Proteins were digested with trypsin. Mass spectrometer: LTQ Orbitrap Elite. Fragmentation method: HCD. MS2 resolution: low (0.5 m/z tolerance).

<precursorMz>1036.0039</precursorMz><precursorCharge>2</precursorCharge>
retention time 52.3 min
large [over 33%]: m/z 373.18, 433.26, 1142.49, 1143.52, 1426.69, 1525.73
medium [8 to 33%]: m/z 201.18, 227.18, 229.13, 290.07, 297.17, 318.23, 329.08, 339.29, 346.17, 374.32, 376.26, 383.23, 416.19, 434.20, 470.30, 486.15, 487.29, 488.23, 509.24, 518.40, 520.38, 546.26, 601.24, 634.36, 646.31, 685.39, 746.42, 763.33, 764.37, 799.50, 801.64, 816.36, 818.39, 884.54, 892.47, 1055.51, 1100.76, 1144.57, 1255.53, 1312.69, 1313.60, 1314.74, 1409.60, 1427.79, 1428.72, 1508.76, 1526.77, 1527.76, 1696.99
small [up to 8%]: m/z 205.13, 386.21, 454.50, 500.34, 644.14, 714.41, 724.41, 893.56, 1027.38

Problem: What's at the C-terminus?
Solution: The residue is lysine (K).

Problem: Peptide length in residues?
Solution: Residue count: 18.

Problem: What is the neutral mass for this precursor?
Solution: Subtract 1.00728 from the m/z and multiply the result by 2: 2069.993 Da.

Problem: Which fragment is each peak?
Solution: y3 +PEK (373.18), y4 +N (487.29), y5 +F (634.36), y6 +E (763.33), y7 +E (892.47), y8 +Y (1055.51), y9 +S (1142.49), y10 +I (1255.53), y11 +G (1312.69), y12 +N (1426.69), y13 +V (1525.73), b2 +DL (229.13), b3 +F (376.26), b4 +G (433.26), b5 +I (546.26), b8 +VNG (816.36), y4-NH3 (470.30), y6-NH3 (746.42), y13-NH3 (1508.76), b4-NH3 (416.19), b8-NH3 (799.50), a2 (201.18), a5 (518.40), b4 M+1 (434.20), y4 M+1 (488.23), y6 M+1 (764.37), y7 M+1 (893.56), y9 M+1 (1143.52), y11 M+1 (1313.60), y12 M+1 (1427.79), y13 M+1 (1526.77)

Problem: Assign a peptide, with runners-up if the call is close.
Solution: DLFGIVNGISYEEFNPEK
Chance of being right: 99%

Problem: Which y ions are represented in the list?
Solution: y3, y4, y5, y6, y7, y8, y9, y10, y11, y12 and y13.

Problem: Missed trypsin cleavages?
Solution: No missed cleavages.

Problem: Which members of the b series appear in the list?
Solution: b2, b3, b4, b5 and b8.